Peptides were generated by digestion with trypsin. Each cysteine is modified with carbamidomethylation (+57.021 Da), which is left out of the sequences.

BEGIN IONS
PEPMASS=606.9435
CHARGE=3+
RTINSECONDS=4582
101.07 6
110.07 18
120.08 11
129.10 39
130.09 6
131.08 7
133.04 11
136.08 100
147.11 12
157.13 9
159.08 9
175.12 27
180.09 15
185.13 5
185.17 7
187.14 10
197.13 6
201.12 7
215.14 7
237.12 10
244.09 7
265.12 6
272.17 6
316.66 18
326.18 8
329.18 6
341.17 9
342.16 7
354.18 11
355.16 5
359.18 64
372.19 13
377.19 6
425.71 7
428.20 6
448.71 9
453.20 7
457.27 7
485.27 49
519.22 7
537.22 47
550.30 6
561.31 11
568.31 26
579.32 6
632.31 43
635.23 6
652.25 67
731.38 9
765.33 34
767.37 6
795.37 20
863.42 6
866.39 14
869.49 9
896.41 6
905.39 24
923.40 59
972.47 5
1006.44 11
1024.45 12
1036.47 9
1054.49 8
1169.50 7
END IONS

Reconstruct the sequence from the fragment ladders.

With m/z 606.9435 and charge 3+, the precursor has a neutral mass of 1817.809 Da.

y ions: C-terminus first, starting mass water plus a proton (19.018):
y1 175.12: +156.10 = R
y? 377.19: +202.07 = a gap that could be A + M, or D + S
y? 537.22: +160.03 = C(+57.02)
y? 652.25: +115.03 = D
y? 765.33: +113.08 = L/I
y? 866.39: +101.06 = T
y? 923.40: +57.01 = G
y? 1024.45: +101.05 = T
Taking the last y ion from MH+ leaves 794.37 = residues left unassigned

Starting from a proton (1.007), the b series reads from the N-terminus:
b? 372.19: +371.18 = residues left unassigned
b? 485.27: +113.08 = L/I
b? 632.31: +147.04 = M(+15.99)
b? 795.37: +163.06 = Y
b? 896.41: +101.04 = T
b? 1054.49: +158.08 = a gap that could be A + S, or G + T

Sequence with mass gaps: [gap 371.18]LM[Oxidation]YTGTLDC[gap 202.07]R. Any L could be I.

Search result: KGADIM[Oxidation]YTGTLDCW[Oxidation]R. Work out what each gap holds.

- KGAD: calculated 371.180, observed 371.18
- W[Oxidation]: calculated 202.074, observed 202.07
Total: 1817.808 Da calculated, 1817.809 Da from the precursor.

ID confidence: good, 90%
Fragment assignments: 120.08: b3-H2O 2+, 131.08: TG-CO internal, 133.04: C(cam) immonium, 136.08: Y immonium, 159.08: TG internal, 175.12: y1, 187.14: TL-CO internal, 197.13: TL-H2O internal, 215.14: TL internal, 237.12: YT-CO internal, 244.09: GAD internal, 265.12: YT internal, 316.66: b6 2+, 354.18: b4-H2O, 355.16: b4-NH3, 359.18: y2-H2O, 372.19: b4, 377.19: y2, 448.71: b8 2+, 453.20: y7-H2O 2+, 485.27: b5, 537.22: y3, 568.31: b6-CH4SO, 632.31: b6, 635.23: y4-NH3, 652.25: y4, 731.38: b7-CH4SO, 765.33: y5, 767.37: a7, 795.37: b7, 866.39: y6, 896.41: b8, 905.39: y7-H2O, 923.40: y7, 1006.44: y8-H2O, 1024.45: y8, 1036.47: b10-H2O, 1054.49: b10, 1169.50: y9-H2O